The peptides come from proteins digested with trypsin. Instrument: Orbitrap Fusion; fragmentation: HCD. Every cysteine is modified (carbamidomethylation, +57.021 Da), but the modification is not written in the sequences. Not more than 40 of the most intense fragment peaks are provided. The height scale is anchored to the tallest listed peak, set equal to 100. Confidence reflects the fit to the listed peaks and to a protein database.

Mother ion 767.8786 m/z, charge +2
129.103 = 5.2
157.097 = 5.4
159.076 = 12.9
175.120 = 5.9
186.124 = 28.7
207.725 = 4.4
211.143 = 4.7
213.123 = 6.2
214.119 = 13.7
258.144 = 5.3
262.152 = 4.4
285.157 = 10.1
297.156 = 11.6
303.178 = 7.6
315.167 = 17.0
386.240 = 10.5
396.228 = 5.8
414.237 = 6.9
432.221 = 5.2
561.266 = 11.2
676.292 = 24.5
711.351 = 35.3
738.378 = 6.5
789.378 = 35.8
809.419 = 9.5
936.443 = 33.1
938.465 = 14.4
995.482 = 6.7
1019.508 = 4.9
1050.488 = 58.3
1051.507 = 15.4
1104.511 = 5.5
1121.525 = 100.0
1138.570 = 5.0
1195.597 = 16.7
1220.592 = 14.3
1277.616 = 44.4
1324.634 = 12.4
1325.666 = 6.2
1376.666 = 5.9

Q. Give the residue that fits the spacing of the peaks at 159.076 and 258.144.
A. Observed 99.068, residue mass 99.068, matched to valine (V).

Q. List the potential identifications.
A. SAVGVANFIDEEGAR (99%)

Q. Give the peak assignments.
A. 175.120 [y1]; 303.178 [y3]; 432.221 [y4]; 561.266 [y5]; 676.292 [y6]; 789.378 [y7]; 936.443 [y8]; 1050.488 [y9]; 1121.525 [y10]; 1220.592 [y11]; 1277.616 [y12]; 159.076 [b2]; 258.144 [b3]; 315.167 [b4]; 414.237 [b5]; 297.156 [b4-H2O]; 396.228 [b5-H2O]; 386.240 [a5]; 129.103 [VG-CO internal]; 157.097 [VG internal]; 285.157 [VAN internal]
Further peaks fit a co-eluting peptide: LPEGSIEAAYLESR, charge 2, m/z 767.89; its peaks: 211.143 [b2]; 262.152 [y2]; 738.378 [y6]; 809.419 [y7]; 938.465 [y8]; 1138.570 [y10]; 1195.597 [y11]; 1324.634 [y12]